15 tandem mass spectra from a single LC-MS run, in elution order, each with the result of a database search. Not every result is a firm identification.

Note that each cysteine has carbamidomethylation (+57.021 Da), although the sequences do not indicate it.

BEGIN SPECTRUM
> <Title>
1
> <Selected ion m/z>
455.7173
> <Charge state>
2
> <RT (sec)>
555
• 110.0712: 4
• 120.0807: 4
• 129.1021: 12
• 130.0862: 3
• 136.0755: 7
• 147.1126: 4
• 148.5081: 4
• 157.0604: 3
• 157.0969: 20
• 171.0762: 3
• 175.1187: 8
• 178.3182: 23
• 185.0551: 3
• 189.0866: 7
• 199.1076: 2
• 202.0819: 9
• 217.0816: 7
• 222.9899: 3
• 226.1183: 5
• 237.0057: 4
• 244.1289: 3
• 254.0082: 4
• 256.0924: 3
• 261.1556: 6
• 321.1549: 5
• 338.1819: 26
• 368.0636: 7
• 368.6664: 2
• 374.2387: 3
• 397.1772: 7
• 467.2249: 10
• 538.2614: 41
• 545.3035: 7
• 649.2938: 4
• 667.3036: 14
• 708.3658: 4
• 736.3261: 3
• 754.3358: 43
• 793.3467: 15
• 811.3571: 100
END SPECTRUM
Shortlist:
- VGSEAEYR 99%
Formula: C38H59N11O15 | Error: +0.9 ppm | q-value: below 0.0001 | Residues the ladder does not order: none
Matched peaks: a2 (129.10), imm. Y (136.08), b2 (157.10), y1 (175.12), internal SE-CO (189.09), internal SE (217.08), b3-H2O (226.12), b3 (244.13), y2-NH3 (321.15), y2 (338.18), y6-H2O^2 (368.67), y7-H2O^2 (397.18), y3 (467.22), y4 (538.26), y5-H2O (649.29), y5 (667.30), y6 (754.34), y7-H2O (793.35), y7 (811.36)

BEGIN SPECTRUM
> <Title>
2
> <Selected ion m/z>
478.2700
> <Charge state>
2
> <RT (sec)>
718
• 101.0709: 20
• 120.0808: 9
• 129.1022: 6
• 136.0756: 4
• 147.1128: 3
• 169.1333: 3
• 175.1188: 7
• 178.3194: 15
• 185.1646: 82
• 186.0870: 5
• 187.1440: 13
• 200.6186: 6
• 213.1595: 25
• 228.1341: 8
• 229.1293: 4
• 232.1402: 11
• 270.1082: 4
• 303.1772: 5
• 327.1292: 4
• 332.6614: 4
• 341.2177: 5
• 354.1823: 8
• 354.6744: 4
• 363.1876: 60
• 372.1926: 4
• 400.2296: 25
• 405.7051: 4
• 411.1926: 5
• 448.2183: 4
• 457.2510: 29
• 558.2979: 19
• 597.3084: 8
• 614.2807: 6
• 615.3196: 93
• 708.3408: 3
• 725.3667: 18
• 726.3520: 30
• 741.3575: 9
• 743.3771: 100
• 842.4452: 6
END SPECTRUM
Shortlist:
- LVQGTGPAGR 99%
Formula: C40H70N14O13 | Error: +0.8 ppm | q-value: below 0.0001 | Residues the ladder does not order: none
Matched peaks: imm. Q (101.07), y1 (175.12), a2 (185.16), internal QG (186.09), b2 (213.16), internal VQ (228.13), y5^2 (229.13), y2 (232.14), y3 (303.18), b3 (341.22), y8-H2O^2 (363.19), y8^2 (372.19), y4 (400.23), y5 (457.25), y6 (558.30), y7-H2O (597.31), y7 (615.32), y8-H2O (725.37), y8-NH3 (726.35), y8 (743.38), y9 (842.45)

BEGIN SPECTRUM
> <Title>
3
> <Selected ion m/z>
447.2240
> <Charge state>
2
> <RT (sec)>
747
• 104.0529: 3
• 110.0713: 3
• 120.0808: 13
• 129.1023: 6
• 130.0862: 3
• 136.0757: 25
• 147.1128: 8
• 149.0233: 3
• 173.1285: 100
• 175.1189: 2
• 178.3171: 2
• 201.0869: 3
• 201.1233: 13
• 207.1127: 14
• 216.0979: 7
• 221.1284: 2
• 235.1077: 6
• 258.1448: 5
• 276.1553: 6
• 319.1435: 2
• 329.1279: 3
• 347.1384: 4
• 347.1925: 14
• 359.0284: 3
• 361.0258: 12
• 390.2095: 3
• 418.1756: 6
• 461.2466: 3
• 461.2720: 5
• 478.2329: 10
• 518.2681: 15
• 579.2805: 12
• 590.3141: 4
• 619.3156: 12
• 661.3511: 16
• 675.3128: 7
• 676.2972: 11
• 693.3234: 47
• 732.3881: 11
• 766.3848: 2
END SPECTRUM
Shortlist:
- SLNTMAEK 99%
Formula: C36H64N10O14S | Error: +1.2 ppm | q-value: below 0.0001 | Residues the ladder does not order: S1-L2
Matched peaks: imm. M (104.05), y1-H2O (129.10), y1-NH3 (130.09), y1 (147.11), a2 (173.13), internal AE (201.09), b2 (201.12), internal NT (216.10), y2-H2O (258.14), y2 (276.16), internal NTM-H2O (329.13), internal NTM (347.14), y3 (347.19), internal NTMA (418.18), y4 (478.23), y5 (579.28), y6-H2O (675.31), y6-NH3 (676.30), y6 (693.32)

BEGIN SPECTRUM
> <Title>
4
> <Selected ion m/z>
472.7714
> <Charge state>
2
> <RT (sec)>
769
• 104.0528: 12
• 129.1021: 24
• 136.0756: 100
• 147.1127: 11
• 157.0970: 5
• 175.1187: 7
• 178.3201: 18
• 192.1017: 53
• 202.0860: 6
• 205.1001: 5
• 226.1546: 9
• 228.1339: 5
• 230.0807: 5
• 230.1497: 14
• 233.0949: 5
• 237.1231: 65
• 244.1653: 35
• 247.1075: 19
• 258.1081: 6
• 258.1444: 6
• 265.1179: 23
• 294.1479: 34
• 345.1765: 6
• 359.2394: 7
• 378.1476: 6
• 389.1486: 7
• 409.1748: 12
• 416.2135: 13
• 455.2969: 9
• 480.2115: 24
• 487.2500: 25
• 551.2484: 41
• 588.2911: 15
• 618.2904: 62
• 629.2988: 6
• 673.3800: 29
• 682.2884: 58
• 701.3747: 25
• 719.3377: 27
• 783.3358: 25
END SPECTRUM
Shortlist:
- RAGAMTIPK 90%
Formula: C40H73N13O11S | Error: +1.0 ppm | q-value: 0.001 | Residues the ladder does not order: R1-T6
Matched peaks: imm. M (104.05), y1-H2O (129.10), y1 (147.11), y2-H2O (226.15), y2 (244.17), b6 (588.29), a7 (673.38), b7 (701.37)
Likely also present: YTMAADM(ox)K (2+), giving b2 (265.12), y2 (294.15), y3 (409.17), y4 (480.21), y5 (551.25), y6 (682.29), y7 (783.34)

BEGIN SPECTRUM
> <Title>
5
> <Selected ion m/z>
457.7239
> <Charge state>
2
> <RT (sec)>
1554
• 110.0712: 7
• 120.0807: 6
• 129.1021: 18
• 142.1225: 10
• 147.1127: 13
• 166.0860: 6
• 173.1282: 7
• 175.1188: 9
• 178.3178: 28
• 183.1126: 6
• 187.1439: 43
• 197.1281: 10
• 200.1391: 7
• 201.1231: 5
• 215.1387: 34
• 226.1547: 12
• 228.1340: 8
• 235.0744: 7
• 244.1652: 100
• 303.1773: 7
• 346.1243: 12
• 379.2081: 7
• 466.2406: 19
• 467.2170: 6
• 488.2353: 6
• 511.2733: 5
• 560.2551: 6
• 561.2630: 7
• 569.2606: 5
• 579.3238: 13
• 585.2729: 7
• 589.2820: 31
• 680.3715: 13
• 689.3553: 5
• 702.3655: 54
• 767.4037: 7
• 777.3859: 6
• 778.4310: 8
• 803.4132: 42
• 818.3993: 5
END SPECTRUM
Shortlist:
- M(ox)STLSGFR 90%
Formula: C38H63N11O13S | Error: +0.5 ppm | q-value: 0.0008 | Residues the ladder does not order: G6-F7
Matched peaks: imm. F (120.08), y1 (175.12), b2 (235.07), y3 (379.21), y4 (466.24), y5 (579.32), y6 (680.37), y7 (767.40)

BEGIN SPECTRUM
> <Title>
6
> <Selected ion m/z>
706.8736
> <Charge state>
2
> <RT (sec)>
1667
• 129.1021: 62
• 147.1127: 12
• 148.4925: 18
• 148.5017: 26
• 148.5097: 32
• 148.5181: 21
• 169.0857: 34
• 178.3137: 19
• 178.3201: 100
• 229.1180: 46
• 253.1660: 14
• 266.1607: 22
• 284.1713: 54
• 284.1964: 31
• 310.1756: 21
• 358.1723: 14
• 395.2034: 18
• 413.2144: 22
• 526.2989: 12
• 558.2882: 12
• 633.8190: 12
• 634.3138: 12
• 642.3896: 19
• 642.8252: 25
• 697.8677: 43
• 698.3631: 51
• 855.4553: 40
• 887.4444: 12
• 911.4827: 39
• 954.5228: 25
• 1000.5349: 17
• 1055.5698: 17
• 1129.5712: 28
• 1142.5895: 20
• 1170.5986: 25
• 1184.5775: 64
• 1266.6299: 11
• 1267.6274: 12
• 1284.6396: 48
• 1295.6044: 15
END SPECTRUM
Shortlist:
- KNDTVSEIIEHK 99%
Formula: C60H101N17O22 | Error: +1.4 ppm | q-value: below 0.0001 | Residues the ladder does not order: S6-I8
Matched peaks: y1-H2O (129.10), y1 (147.11), y2-H2O (266.16), y2 (284.17), b3 (358.17), y3-H2O (395.20), y3 (413.21), y4 (526.30), b5 (558.29), b11^2 (633.82), y11-NH3^2 (634.31), y11^2 (642.83), precursor-H2O^2 (697.87), precursor-NH3^2 (698.36), y7 (855.46), b8 (887.44), y8 (954.52), b9 (1000.53), y9 (1055.57), b10 (1129.57), y10 (1170.60), b11 (1266.63), b11 iso1 (1267.63), y11 (1284.64)

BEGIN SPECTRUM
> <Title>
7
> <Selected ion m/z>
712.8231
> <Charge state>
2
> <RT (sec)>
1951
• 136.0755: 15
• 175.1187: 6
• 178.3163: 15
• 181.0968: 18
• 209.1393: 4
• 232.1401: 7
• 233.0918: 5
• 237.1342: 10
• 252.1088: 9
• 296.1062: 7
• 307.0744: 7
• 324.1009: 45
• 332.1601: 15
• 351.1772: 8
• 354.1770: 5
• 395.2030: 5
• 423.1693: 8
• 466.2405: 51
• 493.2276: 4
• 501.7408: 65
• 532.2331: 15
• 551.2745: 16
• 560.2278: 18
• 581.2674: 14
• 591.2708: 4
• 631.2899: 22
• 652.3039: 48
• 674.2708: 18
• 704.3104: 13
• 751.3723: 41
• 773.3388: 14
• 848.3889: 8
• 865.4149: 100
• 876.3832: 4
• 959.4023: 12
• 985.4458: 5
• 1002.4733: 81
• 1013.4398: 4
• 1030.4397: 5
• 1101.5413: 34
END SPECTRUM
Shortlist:
- YCVHNVADAYGR 99%
Formula: C61H89N19O19S | Error: +1.0 ppm | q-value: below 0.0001 | Residues the ladder does not order: none
Matched peaks: imm. Y (136.08), y1 (175.12), internal VH-CO (209.14), y2 (232.14), internal VH (237.13), internal HN (252.11), a2 (296.11), b2 (324.10), internal VHN (351.18), y3 (395.20), b3 (423.17), y4 (466.24), y9-NH3^2 (493.23), y9^2 (501.74), a4 (532.23), y10^2 (551.27), b4 (560.23), y5 (581.27), y11^2 (631.29), y6 (652.30), b5 (674.27), precursor-NH3^2 (704.31), y7 (751.37), b6 (773.34), y8-NH3 (848.39), y8 (865.41), b8 (959.40), y9-NH3 (985.45), y9 (1002.47), b9 (1030.44), y10 (1101.54)

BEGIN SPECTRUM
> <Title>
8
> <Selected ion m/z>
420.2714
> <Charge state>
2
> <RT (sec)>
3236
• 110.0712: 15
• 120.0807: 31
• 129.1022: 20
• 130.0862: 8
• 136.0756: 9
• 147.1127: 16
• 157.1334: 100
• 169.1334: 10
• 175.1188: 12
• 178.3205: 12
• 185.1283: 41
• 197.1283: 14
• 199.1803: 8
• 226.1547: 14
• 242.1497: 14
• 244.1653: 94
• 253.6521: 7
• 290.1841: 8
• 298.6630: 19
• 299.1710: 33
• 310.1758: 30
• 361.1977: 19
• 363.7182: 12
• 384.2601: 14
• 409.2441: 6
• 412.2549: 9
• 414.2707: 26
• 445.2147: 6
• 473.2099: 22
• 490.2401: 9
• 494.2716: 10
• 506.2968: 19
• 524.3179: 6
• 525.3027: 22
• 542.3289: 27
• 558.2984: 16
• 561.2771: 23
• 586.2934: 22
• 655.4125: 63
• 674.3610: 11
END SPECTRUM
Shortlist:
- ALLQGLPK 99%
Formula: C39H70N10O10 | Error: +0.7 ppm | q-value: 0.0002 | Residues the ladder does not order: A1-L2, G5-L6
Matched peaks: y1-H2O (129.10), y1-NH3 (130.09), y1 (147.11), a2 (157.13), b2 (185.13), y2-H2O (226.15), internal LQ (242.15), y2 (244.17), internal LQG (299.17), b4-NH3 (409.24), internal LLQG (412.25), y4 (414.27), y5-NH3 (525.30), y5 (542.33), y6 (655.41)

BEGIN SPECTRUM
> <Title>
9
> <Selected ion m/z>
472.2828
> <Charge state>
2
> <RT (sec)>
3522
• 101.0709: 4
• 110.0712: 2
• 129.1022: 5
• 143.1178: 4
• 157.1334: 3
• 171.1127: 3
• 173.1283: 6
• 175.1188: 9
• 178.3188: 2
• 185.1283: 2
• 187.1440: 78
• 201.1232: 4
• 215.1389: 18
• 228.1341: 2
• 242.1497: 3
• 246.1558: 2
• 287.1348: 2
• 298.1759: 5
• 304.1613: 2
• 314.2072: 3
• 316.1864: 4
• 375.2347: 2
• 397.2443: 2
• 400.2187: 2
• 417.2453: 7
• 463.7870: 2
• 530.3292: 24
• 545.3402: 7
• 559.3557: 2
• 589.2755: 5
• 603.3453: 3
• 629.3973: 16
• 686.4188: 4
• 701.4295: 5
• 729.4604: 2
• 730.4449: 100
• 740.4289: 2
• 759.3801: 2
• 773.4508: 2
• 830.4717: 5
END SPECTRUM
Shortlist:
- LGGLEVISR 90%
Formula: C41H74N12O13 | Error: +1.3 ppm | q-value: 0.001 | Residues the ladder does not order: E5-V6, I7-S8
Matched peaks: a2 (143.12), b2 (171.11), y1 (175.12), b3 (228.13), y3 (375.23), y5 (603.35), y7 (773.45), y8 (830.47)
Likely also present: TITVLIER (2+), giving b2 (215.14), y2 (304.16), b3 (316.19), y3 (417.25), y4 (530.33), y5 (629.40), y6 (730.44)

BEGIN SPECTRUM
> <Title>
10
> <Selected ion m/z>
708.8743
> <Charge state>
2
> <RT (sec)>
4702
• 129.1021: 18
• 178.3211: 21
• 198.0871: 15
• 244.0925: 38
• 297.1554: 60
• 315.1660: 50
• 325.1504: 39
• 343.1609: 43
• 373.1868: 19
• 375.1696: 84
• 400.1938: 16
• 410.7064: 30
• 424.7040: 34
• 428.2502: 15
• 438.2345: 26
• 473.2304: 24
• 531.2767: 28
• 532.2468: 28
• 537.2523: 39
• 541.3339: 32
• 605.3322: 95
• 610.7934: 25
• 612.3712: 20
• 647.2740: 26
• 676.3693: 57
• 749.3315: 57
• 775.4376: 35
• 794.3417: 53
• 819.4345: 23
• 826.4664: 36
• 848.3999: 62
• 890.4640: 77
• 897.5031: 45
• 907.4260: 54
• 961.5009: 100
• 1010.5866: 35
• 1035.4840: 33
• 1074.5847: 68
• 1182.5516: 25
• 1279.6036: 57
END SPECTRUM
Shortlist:
- EGGVLADVAPTM(ox)LK 99%
Formula: C61H105N15O21S | Error: +0.7 ppm | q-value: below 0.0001 | Residues the ladder does not order: E1-G3, P10-K14
Matched peaks: y1-H2O (129.10), b3 (244.09), a4 (315.17), b4-H2O (325.15), b4 (343.16), b5-H2O (438.23), y5-CH4SO (541.33), y5 (605.33), y6-CH4SO (612.37), y6 (676.37), y7 (775.44), y8-CH4SO (826.47), y8 (890.46), y9-CH4SO (897.50), y9 (961.50), y10-CH4SO (1010.59), y10 (1074.58)
Likely also present: RQDHPDVPFQLFDNGGER (3+), giving b3 (400.19), y5 (532.25), b4 (537.25), y6 (647.27), b6 (749.33), y7 (794.34), b7 (848.40), y8 (907.43), y9 (1035.48), y10 (1182.55), y11 (1279.60)

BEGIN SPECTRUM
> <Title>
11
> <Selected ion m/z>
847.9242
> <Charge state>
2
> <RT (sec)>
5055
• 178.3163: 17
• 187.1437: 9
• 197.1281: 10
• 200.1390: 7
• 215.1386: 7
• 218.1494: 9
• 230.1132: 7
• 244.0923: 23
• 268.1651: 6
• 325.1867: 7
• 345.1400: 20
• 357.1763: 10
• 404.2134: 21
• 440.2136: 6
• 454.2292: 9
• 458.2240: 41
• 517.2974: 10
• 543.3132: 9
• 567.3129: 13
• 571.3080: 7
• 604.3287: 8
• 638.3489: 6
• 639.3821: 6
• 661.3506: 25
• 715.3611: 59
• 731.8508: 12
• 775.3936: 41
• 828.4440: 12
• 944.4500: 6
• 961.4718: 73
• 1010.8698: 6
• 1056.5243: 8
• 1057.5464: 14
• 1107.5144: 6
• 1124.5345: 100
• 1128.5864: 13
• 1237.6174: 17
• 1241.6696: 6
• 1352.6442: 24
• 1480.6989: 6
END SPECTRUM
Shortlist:
- LTQDIYWNGSIGEAK 99%
Formula: C76H115N19O25 | Error: +1.6 ppm | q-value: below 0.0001 | Residues the ladder does not order: L1-T2, G12-E13, A14-K15
Matched peaks: a2 (187.14), b2-H2O (197.13), y2-H2O (200.14), b2 (215.14), y2 (218.15), internal TQ (230.11), internal QD (244.09), b3-H2O (325.19), internal TQD (345.14), internal QDI (357.18), y4 (404.21), b4-H2O (440.21), b4 (458.22), y5 (517.30), a5 (543.31), b5 (571.31), y6 (604.33), y7 (661.35), y13-H2O^2 (731.85), y8 (775.39), y9-NH3 (944.45), y9 (961.47), y10-NH3 (1107.51), y10 (1124.53), y11 (1237.62), y12 (1352.64), y13 (1480.70)

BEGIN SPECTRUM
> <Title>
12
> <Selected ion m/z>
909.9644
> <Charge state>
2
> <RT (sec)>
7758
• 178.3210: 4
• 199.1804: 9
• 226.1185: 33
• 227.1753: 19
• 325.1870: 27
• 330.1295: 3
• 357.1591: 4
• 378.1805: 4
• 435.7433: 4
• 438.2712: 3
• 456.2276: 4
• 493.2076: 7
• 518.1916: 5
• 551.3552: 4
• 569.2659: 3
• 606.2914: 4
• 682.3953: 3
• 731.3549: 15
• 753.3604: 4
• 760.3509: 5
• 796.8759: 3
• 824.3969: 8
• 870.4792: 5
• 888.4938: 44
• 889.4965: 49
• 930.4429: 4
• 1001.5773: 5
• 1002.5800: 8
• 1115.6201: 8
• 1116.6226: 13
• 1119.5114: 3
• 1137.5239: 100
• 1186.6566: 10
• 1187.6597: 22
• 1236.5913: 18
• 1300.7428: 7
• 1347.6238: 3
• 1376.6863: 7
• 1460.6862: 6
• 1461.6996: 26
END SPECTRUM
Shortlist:
- LLMPQVPTDAFIDACK 99%
Formula: C81H131N19O24S2 | Error: +4.8 ppm | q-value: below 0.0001 | Residues the ladder does not order: P4-Q5, P7-D9, A14-K16
Matched peaks: a2 (199.18), internal PQ (226.12), b2 (227.18), internal PQV (325.19), internal MPQ (357.16), y3 (378.18), internal MPQV (456.23), y4 (493.21), y10^2 (569.27), y5 (606.29), b6 (682.40), y13^2 (731.35), y6 (753.36), y14^2 (796.88), y7 (824.40), y10-H2O (1119.51), y10 (1137.52), y11 (1236.59), y12-NH3 (1347.62), y13 (1461.70)

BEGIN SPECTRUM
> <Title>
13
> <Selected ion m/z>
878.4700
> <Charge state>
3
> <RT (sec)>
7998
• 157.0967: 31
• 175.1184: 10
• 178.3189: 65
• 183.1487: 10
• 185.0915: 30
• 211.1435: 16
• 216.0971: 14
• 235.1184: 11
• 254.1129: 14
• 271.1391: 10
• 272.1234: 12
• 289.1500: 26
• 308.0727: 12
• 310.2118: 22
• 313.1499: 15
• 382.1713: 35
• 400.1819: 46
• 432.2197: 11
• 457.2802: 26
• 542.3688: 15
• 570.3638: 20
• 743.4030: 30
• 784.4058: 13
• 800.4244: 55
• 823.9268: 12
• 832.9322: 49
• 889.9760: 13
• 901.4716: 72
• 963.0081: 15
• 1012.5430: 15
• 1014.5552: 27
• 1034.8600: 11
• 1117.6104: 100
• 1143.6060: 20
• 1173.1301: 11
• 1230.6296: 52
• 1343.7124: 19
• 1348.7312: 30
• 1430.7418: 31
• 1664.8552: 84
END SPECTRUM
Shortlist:
- SPSQPLVFLPHSLSEITGPTIGAER 99%
Formula: C118H189N31O37 | Error: +0.8 ppm | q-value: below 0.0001 | Residues the ladder does not order: S1-P2, P5-L6, F8-L9, P19-I21, G22-E24
Matched peaks: a2 (157.10), y1 (175.12), internal PL-CO (183.15), b2 (185.09), internal PL (211.14), internal SQ (216.10), internal PH (235.12), b3-H2O (254.11), b3 (272.12), internal PLV (310.21), internal PSQ (313.15), b4-H2O (382.17), b4 (400.18), y4 (432.22), internal PLVF (457.28), internal PLVFL (570.36), y7 (743.40), y15^2 (784.41), y8 (800.42), y16-H2O^2 (823.93), y16^2 (832.93), y9 (901.47), y18^2 (963.01), y19^2 (1012.54), y10 (1014.56), y21^2 (1117.61), y11 (1143.61), y22-NH3^2 (1173.13), y12 (1230.63), y13 (1343.71), y14 (1430.74), y16 (1664.86)

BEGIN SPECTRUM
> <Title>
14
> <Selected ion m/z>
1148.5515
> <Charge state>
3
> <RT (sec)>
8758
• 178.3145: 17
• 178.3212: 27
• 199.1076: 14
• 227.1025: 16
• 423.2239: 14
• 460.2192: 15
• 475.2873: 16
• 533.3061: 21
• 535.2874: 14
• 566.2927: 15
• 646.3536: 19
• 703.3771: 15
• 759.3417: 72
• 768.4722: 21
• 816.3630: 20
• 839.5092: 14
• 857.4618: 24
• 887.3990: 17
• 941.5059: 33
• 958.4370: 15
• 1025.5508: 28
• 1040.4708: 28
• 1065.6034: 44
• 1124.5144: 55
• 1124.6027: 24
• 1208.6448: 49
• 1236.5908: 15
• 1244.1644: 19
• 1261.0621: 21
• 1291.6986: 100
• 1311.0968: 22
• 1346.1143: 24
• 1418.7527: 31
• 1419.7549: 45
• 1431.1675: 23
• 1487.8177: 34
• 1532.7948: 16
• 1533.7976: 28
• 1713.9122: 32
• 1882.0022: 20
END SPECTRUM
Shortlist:
- GLINNAGLAVGTDPAPKCDLDDWETMVDTNIK 60%
- none of these 40%
Matched peaks: y4 (475.29), b6-NH3 (566.29), y17^2 (1040.47), y19^2 (1124.51), y10 (1236.59), y22^2 (1261.06), y24^2 (1346.11), y26^2 (1431.17)

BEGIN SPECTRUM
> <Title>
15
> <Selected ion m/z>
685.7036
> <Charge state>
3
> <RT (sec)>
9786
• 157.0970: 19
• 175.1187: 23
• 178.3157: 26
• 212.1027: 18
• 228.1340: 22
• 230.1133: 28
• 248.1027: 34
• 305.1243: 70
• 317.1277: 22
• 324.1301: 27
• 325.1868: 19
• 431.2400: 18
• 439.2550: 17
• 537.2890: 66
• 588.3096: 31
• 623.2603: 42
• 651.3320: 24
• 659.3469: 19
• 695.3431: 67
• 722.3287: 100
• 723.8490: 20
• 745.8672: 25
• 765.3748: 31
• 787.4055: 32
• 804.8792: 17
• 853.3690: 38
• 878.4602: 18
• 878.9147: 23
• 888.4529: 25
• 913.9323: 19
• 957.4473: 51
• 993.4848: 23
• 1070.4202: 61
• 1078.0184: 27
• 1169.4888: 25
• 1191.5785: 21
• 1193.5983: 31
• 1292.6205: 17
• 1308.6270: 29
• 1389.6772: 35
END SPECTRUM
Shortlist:
- GATIPILDLAMATGAAGLQDR 90%
Formula: C88H151N25O29S | Error: +2.9 ppm | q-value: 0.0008 | Residues the ladder does not order: G1-T3, I4-L7, D8-A12, G14-A15, G17-D20
Matched peaks: y1 (175.12), b3-H2O (212.10), b3 (230.11), b4-H2O (325.19), internal PILD (439.26), y5 (588.31), y6 (659.35), y14^2 (695.34), y8 (787.41), y9 (888.45), y14 (1389.68)
Likely also present: DAHPMAVMCGVVGALSAFYHDSLDINNPQHR (5+), giving b3 (324.13), y4 (537.29), b6 (623.26), y5 (651.33), b7 (722.33), y6 (765.37), b8 (853.37), y7 (878.46), y8 (993.48), b10 (1070.42), b11 (1169.49), y10 (1193.60), y11 (1308.63)

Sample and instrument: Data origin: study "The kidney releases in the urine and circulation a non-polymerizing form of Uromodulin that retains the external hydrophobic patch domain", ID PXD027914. Conditions of this sample: organism: Homo sapiens; method: Orbitrap Fusion Lumos, trypsin digest, EThcD. enzyme=trypsin. Acquired with HCD fragmentation.